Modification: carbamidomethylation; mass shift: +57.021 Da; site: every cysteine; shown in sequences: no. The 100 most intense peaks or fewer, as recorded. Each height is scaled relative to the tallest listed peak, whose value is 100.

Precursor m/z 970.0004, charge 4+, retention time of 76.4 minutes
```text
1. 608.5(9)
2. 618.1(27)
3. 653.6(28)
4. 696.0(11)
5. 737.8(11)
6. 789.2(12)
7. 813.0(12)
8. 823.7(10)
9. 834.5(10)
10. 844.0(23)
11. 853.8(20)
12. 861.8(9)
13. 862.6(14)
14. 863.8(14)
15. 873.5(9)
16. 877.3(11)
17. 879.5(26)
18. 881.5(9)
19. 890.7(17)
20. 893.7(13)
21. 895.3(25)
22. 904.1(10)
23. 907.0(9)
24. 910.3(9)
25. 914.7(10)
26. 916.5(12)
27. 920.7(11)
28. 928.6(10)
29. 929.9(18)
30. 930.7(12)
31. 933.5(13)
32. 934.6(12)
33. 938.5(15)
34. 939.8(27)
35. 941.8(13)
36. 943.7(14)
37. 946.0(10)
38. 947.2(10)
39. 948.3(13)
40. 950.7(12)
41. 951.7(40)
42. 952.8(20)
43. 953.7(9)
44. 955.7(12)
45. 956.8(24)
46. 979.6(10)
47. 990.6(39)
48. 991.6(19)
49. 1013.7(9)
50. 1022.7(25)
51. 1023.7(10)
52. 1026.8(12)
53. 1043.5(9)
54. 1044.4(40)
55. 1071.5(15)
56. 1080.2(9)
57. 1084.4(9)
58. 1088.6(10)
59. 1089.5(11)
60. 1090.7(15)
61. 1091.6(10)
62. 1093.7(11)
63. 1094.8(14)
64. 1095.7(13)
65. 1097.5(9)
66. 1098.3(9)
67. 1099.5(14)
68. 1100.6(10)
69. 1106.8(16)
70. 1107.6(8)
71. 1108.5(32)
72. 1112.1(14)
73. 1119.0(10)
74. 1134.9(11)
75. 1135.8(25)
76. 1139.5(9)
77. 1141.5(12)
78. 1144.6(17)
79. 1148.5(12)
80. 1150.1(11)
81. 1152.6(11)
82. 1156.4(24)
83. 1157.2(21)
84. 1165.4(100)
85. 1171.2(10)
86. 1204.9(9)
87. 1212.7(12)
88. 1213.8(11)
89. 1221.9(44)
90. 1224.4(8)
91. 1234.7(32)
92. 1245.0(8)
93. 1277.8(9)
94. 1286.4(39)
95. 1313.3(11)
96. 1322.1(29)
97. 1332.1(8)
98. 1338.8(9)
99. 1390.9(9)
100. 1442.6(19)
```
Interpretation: VPTPNVSLVDLVAELNQ[Deamidated]EVTAEEVNAALKEAAEGDLK
Match confidence: 0.30
Alternative assignments: VPTPNVSLVDLVAELNQEVTAEEVNAALKEAAEGDLK isolated at M+1 - 0.20; VPTPNVSLVDLVAELNQEVTAEEVN[Deamidated]AALKEAAEGDLK - 0.15; VPTPNVSLVDLVAELN[Deamidated]QEVTAEEVNAALKEAAEGDLK - 0.10; something unlisted - 0.25
Observed mass: 3875.972 Da
Fragment ions, assuming the first: {"608.5": "b6", "951.7": "b18-H2O++", "979.6": "y19++", "1022.7": "b10", "1023.7": "b10 M+1", "1044.4": "y20++", "1108.5": "y21++", "1135.8": "b11", "1144.6": "y11", "1165.4": "y22++", "1221.9": "y23++ or y35-H2O+++", "1234.7": "b12", "1286.4": "y24++"}

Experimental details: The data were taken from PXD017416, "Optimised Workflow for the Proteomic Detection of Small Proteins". The sample is from Bacillus subtilis subsp. subtilis str. 168. Sample details: strain: 168 trp+; material: cells (intracellular proteins); extract: Arg-C digest; method: LTQ Orbitrap Elite, CID. Frag. method: CID. Fragment masses are of low resolution, good to about 0.5 m/z.